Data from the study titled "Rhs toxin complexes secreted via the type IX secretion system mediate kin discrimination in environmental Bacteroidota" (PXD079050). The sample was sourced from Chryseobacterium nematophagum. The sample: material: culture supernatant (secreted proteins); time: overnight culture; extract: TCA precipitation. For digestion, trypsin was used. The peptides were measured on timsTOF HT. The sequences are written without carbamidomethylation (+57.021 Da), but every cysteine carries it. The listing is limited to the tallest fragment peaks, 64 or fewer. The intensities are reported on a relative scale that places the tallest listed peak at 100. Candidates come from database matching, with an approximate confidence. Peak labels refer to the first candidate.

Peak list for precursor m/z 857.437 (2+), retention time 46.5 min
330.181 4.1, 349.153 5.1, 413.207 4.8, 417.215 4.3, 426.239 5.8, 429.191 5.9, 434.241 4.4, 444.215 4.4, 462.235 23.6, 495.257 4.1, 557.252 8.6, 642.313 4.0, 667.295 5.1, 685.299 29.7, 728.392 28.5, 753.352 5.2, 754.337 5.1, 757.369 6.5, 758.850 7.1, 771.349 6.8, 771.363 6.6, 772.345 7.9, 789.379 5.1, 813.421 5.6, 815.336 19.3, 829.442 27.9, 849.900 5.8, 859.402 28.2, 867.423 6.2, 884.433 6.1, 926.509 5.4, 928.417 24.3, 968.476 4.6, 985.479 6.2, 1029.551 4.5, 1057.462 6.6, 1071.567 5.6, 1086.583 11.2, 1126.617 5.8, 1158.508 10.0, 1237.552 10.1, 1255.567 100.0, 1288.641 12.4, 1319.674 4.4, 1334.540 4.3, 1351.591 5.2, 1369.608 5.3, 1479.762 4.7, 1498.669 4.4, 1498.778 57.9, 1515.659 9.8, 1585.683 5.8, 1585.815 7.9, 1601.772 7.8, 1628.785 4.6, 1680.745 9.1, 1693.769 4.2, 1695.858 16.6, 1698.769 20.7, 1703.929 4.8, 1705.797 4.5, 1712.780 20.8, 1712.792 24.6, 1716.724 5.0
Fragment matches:
728.392  y6+
829.442  y7+
1029.551  y9+
1086.583  y10+
1288.641  y12+
1498.778  y14+
1585.815  y15+
426.239  b5+
772.345  b9+
813.421  y16-NH3++
495.257  b6-H2O+
667.295  b8-H2O+
754.337  b9-H2O+
867.423  b10-H2O+
968.476  b11-H2O+
413.207  internal-PLSD
Best match: AGSPLSDGSITPDDILR (very high, 99%)
Modifications: none; Monoisotopic mass: 1712.8581 Da; Order taken from the database: A1-G2, P4-L5, S6-D7, P12-R17